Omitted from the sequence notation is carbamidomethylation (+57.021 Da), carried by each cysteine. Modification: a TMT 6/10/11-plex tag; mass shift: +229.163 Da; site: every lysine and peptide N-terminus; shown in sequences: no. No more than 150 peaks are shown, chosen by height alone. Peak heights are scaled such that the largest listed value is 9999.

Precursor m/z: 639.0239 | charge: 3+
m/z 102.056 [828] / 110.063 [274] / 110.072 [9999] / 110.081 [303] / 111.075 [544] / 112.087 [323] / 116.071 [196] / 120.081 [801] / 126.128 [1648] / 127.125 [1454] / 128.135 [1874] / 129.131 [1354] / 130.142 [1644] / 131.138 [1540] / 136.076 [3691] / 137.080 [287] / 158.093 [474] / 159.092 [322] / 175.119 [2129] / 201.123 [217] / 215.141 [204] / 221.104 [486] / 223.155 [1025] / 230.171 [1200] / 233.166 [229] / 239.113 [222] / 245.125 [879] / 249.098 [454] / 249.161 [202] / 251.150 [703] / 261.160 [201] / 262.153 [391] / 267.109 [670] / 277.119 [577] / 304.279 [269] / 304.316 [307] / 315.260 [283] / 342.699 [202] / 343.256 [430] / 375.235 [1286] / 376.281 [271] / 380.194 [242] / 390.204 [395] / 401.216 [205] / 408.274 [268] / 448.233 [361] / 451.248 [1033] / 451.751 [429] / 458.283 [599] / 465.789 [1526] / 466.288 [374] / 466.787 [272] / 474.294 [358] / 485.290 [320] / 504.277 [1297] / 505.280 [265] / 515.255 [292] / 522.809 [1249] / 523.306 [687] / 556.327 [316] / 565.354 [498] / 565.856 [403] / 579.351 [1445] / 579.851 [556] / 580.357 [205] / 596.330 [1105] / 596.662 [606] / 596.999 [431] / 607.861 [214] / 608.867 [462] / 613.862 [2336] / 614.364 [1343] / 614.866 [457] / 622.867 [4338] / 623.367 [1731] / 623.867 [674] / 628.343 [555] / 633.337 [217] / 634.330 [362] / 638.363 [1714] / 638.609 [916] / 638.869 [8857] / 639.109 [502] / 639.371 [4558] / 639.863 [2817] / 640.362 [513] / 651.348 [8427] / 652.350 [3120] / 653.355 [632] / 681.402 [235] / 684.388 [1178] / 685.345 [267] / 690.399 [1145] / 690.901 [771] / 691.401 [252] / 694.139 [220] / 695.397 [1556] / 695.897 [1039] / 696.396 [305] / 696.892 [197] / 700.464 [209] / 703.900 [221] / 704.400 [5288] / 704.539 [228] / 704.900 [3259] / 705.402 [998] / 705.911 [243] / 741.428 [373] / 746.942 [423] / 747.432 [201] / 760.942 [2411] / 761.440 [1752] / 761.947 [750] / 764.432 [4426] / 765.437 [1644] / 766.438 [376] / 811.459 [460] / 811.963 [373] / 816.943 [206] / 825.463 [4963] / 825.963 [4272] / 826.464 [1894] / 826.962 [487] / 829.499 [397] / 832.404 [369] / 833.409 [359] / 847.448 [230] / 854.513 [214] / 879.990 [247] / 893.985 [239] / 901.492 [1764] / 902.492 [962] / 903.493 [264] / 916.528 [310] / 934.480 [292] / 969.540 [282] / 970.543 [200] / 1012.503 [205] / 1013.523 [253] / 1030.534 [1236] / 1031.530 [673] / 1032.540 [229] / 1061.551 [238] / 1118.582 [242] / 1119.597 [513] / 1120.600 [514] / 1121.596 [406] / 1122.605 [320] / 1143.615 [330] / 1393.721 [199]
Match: SPAAQYVDLLLNPER (0.90)
Formula: C83[13C]4H140N21[15N]O26
Monoisotopic mass: 1914.0414 Da
Precursor mass error: +4.4 ppm
Cleavages seen: 11 of 14
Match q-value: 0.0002
From protein: Endoplasmic reticulum oxidoreductase 1 beta (Ero1b, A0A8I6A3H1)
Protein positions: 172-186
Measured neutral mass: 1914.050 Da
Residues the ladder does not order: S1-A3, P13-E14
Peak assignments: imm E = 102.056 | imm R-NH3 = 112.087 | reporter ion = 126.128 | reporter ion = 127.125 | reporter ion = 128.135 | reporter ion = 129.131 | reporter ion = 130.142 | reporter ion = 131.138 | imm Y = 136.076 | imm Y iso1 = 137.080 | y1-NH3 = 158.093 | y1 = 175.119 | whole tag = 230.171 | y3 = 401.216 | b3 = 485.290 | y4 = 515.255 | b4 = 556.327 | y5 = 628.343 | precursor-NH3^3 = 633.337 | b5 = 684.388 | y6 = 741.428 | b6 = 847.448 | y7 = 854.513 | y8 = 969.540 | y8 iso1 = 970.543 | b8 = 1061.551

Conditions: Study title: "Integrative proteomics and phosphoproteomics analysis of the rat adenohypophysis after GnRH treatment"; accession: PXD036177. Species of origin: Rattus norvegicus. Digestion: trypsin. MS/MS on Q Exactive HF, fragmentation by HCD.